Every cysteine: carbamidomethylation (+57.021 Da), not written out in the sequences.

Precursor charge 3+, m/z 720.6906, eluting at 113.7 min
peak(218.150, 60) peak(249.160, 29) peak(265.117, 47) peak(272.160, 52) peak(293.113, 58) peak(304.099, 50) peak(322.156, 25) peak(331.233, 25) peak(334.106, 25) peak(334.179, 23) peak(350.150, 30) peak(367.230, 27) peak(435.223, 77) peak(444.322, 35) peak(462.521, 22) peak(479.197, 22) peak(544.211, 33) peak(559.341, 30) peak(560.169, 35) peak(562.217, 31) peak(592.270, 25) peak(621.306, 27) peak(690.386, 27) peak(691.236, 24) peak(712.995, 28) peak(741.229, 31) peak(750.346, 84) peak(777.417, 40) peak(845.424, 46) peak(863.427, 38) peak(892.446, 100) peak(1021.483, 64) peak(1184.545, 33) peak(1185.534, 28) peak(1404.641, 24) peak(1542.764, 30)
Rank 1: TK[Acetyl]YWELIYEDSMDLIAK
Estimated confidence: 95%
Modified residues: acetylation on K2
Molecular formula: C100H150N20O31S
Theoretical neutral mass: 2159.0497 Da
Bonds covered: 14 of 16
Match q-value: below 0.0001
Protein match: Citrate synthase, mitochondrial (CS, O75390)
Residues: 192-208
Species: Homo sapiens
Measured neutral mass: 2159.050 Da
Residues whose order the peaks leave open: T1-K2, A16-K17
Fragment matches:
peak(218.150, 60) [y2] peak(249.160, 29) [?] peak(265.117, 47) [internal-YE-CO] peak(272.160, 52) [b2] peak(293.113, 58) [internal-YE] peak(304.099, 50) [?] peak(322.156, 25) [internal-YW-CO] peak(331.233, 25) [y3] peak(334.106, 25) [internal-DSM] peak(334.179, 23) [internal-K[Acetyl]Y] peak(350.150, 30) [internal-YW] peak(367.230, 27) [?] peak(435.223, 77) [b3] peak(444.322, 35) [y4] peak(462.521, 22) [?] peak(479.197, 22) [?] peak(544.211, 33) [?] peak(559.341, 30) [y5] peak(560.169, 35) [?] peak(562.217, 31) [?] peak(592.270, 25) [?] peak(621.306, 27) [b4] peak(690.386, 27) [y6] peak(691.236, 24) [?] peak(712.995, 28) [?] peak(741.229, 31) [?] peak(750.346, 84) [b5] peak(777.417, 40) [y7] peak(845.424, 46) [b6-H2O] peak(863.427, 38) [b6] peak(892.446, 100) [y8] peak(1021.483, 64) [y9] peak(1184.545, 33) [y10] peak(1185.534, 28) [?] peak(1404.641, 24) [?] peak(1542.764, 30) [?]

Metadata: Organism of origin: Homo sapiens. Recorded for this sample: strain: SGBS; material: differentiating adipocytes (cells); treatment: adipogenic differentiation; extract: acetyl-lysine immunoaffinity enriched peptides. Digestion protease: trypsin. The instrument in this experiment was Q Exactive HF.